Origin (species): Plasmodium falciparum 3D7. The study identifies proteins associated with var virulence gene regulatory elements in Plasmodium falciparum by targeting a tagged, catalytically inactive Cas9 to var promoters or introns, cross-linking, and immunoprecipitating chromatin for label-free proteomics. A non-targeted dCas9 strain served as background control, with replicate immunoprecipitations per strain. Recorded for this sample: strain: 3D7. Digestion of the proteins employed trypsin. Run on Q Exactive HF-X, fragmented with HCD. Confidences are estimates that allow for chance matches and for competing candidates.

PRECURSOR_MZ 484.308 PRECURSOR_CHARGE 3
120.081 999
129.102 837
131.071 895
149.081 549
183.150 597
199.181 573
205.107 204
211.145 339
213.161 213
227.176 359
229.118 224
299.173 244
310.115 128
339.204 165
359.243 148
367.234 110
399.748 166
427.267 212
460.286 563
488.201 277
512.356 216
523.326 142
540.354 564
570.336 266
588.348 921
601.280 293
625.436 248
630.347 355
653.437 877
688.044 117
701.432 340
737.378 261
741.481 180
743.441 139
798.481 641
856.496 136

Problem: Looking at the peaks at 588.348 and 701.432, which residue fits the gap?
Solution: Observed difference: 113.084. Matching residue: leucine or isoleucine (L/I). Residue mass: 113.084.

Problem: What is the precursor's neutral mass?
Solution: 1449.902 Da, i.e. (m/z − 1.00728) × 3.

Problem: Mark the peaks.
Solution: 299.173 -> internal-LNA | 339.204 -> b_3-NH3 | 359.243 -> y_3 | 367.234 -> b_7-NH3²⁺ | 399.748 -> y_7²⁺ | 427.267 -> b_4 | 460.286 -> y_4 | 512.356 -> a_5 | 523.326 -> b_5-NH3 | 540.354 -> b_5 | 570.336 -> y_5-H2O | 588.348 -> y_5 | 653.437 -> b_6 | 701.432 -> y_6 | 798.481 -> y_7

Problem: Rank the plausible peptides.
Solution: KLNALIPLQTALR
Match confidence: firm
Runners-up: none in contention

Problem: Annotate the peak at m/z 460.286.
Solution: The m/z 460.286 peak is y_4, meaning the last 4 residues (TALR), charge 1+.

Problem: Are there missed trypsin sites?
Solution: Missed sites: 1, after K1.

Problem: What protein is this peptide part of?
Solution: Glideosome-associated connector (PF3D7_1361800, A0A5K1K8J3), residues 797 to 809.